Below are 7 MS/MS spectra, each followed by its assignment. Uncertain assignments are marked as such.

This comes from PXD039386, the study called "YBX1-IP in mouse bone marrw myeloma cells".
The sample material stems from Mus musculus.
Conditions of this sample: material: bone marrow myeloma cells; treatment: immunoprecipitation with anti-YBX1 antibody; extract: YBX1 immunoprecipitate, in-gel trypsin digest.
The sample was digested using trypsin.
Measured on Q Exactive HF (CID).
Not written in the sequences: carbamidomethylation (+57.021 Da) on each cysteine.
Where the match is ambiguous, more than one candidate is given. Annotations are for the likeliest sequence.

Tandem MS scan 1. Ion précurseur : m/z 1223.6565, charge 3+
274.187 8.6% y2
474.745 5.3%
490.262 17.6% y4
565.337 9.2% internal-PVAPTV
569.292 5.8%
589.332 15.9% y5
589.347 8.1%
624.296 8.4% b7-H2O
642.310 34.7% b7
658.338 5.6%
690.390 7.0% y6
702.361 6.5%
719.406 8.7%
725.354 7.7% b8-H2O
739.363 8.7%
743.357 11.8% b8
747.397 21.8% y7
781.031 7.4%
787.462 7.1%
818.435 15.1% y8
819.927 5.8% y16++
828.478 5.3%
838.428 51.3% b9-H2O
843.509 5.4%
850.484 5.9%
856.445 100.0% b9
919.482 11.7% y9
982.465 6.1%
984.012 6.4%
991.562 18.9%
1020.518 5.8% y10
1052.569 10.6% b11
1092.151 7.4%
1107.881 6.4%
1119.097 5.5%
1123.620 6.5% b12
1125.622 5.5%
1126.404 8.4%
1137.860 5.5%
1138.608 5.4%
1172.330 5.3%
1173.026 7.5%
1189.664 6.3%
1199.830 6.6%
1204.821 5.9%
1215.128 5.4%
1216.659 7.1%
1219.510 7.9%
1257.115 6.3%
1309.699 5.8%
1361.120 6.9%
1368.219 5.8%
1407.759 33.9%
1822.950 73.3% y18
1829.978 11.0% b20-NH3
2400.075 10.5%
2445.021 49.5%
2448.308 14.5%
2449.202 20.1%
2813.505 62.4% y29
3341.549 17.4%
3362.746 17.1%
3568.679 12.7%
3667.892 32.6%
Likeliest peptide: DSAPTAVTIPVAPTVVNAAAPSTTTLTTTTAGTVSEVR (90%)
Share of listed intensity explained: 53%

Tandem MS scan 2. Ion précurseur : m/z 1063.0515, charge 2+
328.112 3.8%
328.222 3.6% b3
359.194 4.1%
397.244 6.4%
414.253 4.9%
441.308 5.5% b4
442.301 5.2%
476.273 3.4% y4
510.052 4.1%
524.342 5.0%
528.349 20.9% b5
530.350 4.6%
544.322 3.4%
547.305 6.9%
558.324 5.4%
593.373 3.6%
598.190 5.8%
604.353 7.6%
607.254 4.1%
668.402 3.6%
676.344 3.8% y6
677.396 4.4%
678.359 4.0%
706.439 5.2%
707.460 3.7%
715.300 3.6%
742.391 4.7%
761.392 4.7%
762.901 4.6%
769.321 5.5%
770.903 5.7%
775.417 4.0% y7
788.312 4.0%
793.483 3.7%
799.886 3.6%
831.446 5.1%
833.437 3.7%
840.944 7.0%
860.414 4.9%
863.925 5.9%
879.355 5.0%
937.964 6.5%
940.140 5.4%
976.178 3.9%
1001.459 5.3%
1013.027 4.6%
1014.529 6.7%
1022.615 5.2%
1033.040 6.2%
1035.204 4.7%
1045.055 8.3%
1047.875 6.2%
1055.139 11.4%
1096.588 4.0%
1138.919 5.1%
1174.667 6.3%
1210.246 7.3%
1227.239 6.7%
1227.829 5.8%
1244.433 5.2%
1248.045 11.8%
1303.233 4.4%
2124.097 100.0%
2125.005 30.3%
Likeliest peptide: TILLSTTDTADFAVAESLEK (90%)
Share of listed intensity explained: 9%

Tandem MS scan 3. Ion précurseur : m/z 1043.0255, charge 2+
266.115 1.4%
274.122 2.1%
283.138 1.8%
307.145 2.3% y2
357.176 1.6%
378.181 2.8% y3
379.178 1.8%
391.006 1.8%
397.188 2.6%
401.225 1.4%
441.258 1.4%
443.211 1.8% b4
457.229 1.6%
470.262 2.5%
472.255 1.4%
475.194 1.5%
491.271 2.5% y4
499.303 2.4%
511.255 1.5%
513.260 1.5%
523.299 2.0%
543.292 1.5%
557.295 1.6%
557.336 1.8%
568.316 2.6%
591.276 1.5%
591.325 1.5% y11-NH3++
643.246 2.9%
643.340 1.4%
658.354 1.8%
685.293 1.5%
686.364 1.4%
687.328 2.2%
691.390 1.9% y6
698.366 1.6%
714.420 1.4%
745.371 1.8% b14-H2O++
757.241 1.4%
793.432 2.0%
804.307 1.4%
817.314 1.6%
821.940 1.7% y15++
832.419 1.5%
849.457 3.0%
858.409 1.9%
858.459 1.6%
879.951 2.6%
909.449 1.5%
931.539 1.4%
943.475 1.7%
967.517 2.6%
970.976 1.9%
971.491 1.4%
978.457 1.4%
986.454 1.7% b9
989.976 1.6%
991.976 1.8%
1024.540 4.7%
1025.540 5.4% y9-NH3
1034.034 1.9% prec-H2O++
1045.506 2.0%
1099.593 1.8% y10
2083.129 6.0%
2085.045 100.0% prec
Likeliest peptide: DVLDLGCNVGHLTLSIACK (90%)
Share of listed intensity explained: 56%

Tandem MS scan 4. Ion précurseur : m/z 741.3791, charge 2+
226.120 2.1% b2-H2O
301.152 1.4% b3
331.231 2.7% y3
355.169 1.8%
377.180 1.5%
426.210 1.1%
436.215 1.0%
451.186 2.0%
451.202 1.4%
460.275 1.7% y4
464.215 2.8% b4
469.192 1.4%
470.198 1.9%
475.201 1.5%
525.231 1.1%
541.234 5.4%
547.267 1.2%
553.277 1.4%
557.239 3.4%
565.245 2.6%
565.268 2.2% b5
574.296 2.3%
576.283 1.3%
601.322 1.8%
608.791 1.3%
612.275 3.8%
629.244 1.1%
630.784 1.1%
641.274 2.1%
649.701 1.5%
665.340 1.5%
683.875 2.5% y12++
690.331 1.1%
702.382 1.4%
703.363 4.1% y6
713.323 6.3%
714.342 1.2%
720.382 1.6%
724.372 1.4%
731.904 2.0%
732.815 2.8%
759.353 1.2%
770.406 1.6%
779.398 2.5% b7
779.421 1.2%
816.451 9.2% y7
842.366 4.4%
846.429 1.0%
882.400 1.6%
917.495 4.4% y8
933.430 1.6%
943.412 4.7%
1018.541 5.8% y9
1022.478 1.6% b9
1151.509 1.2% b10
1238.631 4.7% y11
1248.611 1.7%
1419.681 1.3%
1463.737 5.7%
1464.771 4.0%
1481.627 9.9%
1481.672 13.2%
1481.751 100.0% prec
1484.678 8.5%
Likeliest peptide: DKGYTTLQDEAIK (99%)
Share of listed intensity explained: 54%

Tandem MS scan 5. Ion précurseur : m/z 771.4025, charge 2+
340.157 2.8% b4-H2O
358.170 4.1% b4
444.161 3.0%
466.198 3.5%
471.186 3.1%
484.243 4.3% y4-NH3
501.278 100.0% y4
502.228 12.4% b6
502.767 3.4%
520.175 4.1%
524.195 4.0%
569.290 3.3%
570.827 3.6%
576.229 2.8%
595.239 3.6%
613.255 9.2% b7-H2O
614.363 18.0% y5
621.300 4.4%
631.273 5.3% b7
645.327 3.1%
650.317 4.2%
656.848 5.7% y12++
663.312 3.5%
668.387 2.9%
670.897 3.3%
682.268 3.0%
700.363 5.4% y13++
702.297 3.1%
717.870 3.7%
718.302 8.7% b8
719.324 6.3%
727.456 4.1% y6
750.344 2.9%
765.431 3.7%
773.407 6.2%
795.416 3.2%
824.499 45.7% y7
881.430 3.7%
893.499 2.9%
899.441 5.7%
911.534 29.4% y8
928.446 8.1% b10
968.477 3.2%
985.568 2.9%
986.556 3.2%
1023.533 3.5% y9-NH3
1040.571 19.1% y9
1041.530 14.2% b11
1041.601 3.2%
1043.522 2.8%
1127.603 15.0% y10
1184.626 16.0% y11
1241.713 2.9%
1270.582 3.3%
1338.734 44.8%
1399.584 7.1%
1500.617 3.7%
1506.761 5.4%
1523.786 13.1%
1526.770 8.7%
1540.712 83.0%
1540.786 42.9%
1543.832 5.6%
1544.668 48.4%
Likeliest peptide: AASQGSESPLLPTQR (99%)
Share of listed intensity explained: 46%

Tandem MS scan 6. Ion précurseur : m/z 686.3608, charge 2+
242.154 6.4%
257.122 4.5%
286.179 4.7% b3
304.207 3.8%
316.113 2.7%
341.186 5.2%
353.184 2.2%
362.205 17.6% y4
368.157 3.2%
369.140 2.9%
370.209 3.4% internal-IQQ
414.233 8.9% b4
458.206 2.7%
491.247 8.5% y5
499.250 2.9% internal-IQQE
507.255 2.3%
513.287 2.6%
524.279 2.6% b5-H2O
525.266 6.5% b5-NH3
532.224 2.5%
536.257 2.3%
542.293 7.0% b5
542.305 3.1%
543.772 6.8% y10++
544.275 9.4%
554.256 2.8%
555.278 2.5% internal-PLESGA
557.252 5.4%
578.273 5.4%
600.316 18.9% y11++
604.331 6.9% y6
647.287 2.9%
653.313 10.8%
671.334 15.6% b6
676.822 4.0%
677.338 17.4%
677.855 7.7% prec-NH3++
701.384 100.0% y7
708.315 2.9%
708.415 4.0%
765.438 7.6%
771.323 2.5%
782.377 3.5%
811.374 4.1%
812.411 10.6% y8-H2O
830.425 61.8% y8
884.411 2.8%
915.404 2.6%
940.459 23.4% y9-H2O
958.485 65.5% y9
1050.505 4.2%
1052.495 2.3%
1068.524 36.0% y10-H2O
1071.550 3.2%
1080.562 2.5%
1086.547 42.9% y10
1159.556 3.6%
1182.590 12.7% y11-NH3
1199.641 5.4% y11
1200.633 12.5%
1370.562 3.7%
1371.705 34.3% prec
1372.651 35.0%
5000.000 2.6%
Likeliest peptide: TAIQQEPLESGAK (99%)
Share of listed intensity explained: 72%

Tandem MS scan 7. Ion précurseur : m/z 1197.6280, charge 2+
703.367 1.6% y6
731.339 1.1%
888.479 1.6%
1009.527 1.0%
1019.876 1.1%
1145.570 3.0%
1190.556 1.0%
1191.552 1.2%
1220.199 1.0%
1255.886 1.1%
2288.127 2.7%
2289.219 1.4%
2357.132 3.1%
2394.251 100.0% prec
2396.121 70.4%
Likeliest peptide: HIGNDIVTIVFQEPGAQPFSPK (60%)